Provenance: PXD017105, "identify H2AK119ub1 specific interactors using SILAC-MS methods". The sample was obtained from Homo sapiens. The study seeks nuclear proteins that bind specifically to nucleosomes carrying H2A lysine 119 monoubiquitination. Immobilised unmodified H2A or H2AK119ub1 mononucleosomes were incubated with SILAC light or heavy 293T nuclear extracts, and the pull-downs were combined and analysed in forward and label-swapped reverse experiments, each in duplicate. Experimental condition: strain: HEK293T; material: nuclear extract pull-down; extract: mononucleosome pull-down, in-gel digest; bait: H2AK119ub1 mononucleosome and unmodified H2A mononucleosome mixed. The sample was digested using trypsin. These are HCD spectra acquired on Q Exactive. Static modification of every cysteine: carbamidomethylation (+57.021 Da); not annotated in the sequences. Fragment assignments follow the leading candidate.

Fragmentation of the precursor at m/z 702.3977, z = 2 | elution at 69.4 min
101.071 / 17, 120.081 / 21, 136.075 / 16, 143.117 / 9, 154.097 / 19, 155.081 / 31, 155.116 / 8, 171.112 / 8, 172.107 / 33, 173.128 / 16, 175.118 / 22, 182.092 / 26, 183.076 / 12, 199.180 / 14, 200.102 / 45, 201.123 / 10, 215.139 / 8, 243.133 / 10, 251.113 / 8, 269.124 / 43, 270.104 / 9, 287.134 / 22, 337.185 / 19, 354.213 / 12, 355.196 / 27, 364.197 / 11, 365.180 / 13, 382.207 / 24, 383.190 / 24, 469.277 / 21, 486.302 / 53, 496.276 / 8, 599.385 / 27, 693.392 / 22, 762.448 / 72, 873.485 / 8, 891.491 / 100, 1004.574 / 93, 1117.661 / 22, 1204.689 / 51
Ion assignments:
- y1+ +R, 175.118
- y4+ +PTL, 486.302
- y5+ +L, 599.385
- y6+ +Y, 762.448
- y7+ +E, 891.491
- y8+ +I, 1004.574
- y9+ +I, 1117.661
- y10+ +S, 1204.689
- b2+ +QA, 200.102
- b3+ +S, 287.134
- y4-NH3+, 469.277
- y7-H2O+, 873.485
- b2-H2O+, 182.092
- b2-NH3+, 183.076
- b3-H2O+, 269.124
- b3-NH3+, 270.104
- b4-H2O+, 382.207
- b4-NH3+, 383.190
- b5-NH3+, 496.276
- a1+, 101.071
- a2+, 172.107
- parent-H2O++, 693.392
- internal SI-CO, 173.128
- internal SI, 201.123
- internal TL, 215.139
- internal IE, 243.133
- imm. Y, 136.075
Top candidate: QASIIEYLPTLR
P(correct): 0.99
Modified residues: none
Theoretical neutral mass: 1402.7820 Da
Share of listed intensity explained: 80%
Bond coverage: 8 of 11
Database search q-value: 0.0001
From protein: ATPase family AAA domain-containing protein 5 (ATAD5, Q96QE3)